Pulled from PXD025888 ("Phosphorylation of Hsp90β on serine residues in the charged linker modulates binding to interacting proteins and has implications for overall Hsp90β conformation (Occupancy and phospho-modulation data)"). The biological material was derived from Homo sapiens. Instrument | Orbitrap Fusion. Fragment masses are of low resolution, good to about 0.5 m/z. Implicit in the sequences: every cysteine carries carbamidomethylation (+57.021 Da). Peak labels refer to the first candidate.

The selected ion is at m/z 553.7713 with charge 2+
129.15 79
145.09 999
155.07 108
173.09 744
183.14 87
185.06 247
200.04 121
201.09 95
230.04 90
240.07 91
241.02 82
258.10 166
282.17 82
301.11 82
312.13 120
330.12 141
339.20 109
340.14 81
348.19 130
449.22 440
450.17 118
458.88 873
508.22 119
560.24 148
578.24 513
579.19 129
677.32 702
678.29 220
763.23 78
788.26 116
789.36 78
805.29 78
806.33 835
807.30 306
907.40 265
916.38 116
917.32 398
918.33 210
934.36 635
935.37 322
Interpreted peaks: 185.06 = y1+ +R[Label:13C(6)15N(4)], 348.19 = y2+ +Y, 449.22 = y3+ +T, 578.24 = y4+ +E, 677.32 = y5+ +V, 339.20 = y5++, 806.33 = y6+ +E, 934.36 = y7+ +Q, 173.09 = b2+ +TA, 301.11 = b3+ +Q, 330.12 = y2-H2O+, 560.24 = y4-H2O+, 788.26 = y6-H2O+, 916.38 = y7-H2O+, 155.07 = b2-H2O+, 145.09 = a2+, 450.17 = y3+ isotope, 579.19 = y4+ isotope, 678.29 = y5+ isotope, 807.30 = y6+ isotope, 935.37 = y7+ isotope
Proposed peptide: TAQEVETYR[Label:13C(6)15N(4)]
Probability correct: 0.99
Formula: C40[13C]6H73N9[15N]4O18
Precursor mass error: +0.1 ppm
Share of listed intensity explained: 69%
Protein's organism: Homo sapiens
Measured neutral mass: 1105.528 Da